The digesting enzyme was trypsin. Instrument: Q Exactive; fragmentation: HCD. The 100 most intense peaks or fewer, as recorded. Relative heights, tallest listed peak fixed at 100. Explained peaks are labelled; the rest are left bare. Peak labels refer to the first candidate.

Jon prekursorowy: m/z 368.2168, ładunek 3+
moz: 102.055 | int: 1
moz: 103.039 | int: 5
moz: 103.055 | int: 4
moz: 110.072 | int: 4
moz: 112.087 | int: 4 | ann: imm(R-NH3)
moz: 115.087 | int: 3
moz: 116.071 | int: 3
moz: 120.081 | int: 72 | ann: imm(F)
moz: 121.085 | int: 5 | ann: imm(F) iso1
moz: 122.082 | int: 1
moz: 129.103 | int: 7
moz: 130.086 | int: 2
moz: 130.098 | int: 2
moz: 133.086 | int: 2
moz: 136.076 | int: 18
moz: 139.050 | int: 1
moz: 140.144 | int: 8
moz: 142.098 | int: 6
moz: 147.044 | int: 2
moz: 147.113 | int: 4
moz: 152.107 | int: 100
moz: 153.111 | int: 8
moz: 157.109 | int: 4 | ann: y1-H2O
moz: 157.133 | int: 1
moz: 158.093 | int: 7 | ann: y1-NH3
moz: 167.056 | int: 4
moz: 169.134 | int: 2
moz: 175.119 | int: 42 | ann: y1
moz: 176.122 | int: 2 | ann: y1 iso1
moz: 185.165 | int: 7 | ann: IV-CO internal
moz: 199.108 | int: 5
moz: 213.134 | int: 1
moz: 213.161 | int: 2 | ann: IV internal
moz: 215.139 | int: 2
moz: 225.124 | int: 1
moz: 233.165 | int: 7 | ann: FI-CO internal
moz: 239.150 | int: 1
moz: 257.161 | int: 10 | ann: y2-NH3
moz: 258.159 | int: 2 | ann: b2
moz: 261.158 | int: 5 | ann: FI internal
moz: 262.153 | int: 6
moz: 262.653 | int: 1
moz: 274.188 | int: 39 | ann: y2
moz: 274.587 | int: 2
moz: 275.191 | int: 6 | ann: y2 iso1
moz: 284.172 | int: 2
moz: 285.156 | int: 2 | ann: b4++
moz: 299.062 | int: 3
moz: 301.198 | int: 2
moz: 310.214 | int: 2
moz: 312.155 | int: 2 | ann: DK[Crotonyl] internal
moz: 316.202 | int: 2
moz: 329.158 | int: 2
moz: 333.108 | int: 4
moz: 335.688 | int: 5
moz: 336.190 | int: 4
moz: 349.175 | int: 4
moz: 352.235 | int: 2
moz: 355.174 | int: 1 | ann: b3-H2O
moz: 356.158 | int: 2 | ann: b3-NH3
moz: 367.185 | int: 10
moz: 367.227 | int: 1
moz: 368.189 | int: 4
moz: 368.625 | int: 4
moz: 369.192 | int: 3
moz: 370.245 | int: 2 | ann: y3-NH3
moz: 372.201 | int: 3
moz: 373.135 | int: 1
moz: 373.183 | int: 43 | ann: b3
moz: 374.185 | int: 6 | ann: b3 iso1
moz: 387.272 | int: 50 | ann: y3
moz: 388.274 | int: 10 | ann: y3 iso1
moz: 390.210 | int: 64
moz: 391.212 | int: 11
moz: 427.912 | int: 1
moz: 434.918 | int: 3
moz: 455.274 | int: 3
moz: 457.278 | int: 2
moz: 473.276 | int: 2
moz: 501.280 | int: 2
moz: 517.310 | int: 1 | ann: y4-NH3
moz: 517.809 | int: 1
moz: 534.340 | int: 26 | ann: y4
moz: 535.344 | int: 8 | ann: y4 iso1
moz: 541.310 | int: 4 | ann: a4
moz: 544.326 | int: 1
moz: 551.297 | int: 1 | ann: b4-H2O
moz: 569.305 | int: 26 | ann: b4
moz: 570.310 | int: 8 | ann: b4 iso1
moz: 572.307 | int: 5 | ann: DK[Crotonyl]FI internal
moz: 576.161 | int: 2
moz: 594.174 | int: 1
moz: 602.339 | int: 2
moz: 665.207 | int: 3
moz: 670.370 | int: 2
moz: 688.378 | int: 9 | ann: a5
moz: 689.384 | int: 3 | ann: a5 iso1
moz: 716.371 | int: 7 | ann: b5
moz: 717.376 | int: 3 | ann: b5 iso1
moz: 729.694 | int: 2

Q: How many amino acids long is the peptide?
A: Residue count: 8.

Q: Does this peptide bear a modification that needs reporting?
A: Yes. Present: crotonylation on K4.

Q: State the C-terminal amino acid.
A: Arginine, i.e. R.

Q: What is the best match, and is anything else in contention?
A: RTDK[Crotonyl]FIVR, probability 99%

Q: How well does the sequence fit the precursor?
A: The error is -0.8 ppm, given a calculated m/z of 368.2171.